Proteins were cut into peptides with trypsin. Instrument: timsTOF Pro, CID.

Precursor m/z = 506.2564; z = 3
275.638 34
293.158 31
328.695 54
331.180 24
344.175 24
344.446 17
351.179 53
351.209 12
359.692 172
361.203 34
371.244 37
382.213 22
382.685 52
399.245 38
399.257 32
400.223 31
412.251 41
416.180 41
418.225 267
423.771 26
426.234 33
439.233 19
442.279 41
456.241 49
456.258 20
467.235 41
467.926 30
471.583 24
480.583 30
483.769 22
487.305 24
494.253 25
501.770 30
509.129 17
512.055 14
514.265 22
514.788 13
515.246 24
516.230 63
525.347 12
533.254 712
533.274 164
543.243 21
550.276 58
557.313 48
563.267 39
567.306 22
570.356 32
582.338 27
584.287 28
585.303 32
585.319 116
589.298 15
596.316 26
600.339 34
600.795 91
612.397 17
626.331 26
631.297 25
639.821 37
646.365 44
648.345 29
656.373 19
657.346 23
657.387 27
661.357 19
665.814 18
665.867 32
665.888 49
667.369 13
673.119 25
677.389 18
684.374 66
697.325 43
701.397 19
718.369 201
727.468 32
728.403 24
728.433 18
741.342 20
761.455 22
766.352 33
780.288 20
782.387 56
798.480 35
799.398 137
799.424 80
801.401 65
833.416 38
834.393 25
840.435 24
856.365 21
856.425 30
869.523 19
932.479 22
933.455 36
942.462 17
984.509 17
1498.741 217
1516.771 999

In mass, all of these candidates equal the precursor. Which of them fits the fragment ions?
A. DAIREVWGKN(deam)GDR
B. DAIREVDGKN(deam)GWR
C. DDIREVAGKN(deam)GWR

DAIREVDGKN(deam)GWR, candidate B. Match counts for b and y ions: 4 for A, 14 for B and 10 for C.

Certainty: firm
Labelled peaks: 361.203 = y2, 418.225 = y3, 533.254 = y4, 661.357 = y5, 331.180 = y5++, 718.369 = y6, 359.692 = y6++, 932.479 = y8, 456.258 = b4, 585.303 = b5, 293.158 = b5++, 684.374 = b6, 799.398 = b7, 856.425 = b8, 984.509 = b9, 550.276 = b10++, 344.175 = y2-NH3, 516.230 = y4-NH3, 351.179 = y6-NH3++, 600.795 = y10-NH3++, 657.346 = y11-NH3++, 439.233 = b4-NH3, 567.306 = b5-H2O, 782.387 = b7-NH3, 483.769 = b9-H2O++, 557.313 = a5, 1516.771 = parent, 400.223 = int. VDGK, 416.180 = int. DGKN(deam)